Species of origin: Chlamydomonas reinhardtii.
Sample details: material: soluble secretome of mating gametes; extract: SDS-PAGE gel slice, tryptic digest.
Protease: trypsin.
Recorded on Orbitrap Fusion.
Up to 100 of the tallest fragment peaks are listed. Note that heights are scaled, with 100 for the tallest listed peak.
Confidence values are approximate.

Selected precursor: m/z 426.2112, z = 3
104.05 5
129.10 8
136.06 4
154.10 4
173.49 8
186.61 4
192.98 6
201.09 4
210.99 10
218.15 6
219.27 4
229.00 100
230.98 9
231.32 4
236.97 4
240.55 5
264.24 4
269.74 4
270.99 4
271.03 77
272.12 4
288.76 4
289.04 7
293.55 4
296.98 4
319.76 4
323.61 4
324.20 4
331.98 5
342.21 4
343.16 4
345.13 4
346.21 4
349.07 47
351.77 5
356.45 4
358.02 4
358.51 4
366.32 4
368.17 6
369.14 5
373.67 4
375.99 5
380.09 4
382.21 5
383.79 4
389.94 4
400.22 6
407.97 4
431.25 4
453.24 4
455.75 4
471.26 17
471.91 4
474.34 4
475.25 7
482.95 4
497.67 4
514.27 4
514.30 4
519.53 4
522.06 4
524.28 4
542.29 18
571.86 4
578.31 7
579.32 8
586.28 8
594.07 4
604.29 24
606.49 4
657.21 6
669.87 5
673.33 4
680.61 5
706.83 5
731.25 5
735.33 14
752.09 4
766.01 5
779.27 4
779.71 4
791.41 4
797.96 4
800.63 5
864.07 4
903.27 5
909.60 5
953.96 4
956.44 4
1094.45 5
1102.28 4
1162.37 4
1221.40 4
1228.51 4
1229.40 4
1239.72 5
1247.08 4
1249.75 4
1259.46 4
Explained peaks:
* 604.29 = y5
* 542.29 = b6
* 471.26 = b5
* 735.33 = y6
* 586.28 = y5-H2O
* 129.10 = y1-H2O
* 475.25 = y4
* 400.22 = b4
* 218.15 = y2
* 368.17 = y6++
* 382.21 = b4-H2O
* 104.05 = M immonium
* 673.33 = b7
* 524.28 = b6-H2O
* 346.21 = y3
* 514.30 = a6
* 453.24 = b5-H2O
Candidate: KAAEAAMEEQAK
Certainty: 99%
Competing matches: none found
Modified residues: none; Monoisotopic mass: 1275.6129 Da; Backbone bonds with an ion: 7 of 11; Precursor neutral mass: 1275.612 Da; Order taken from the database: K1-E4, A11-K12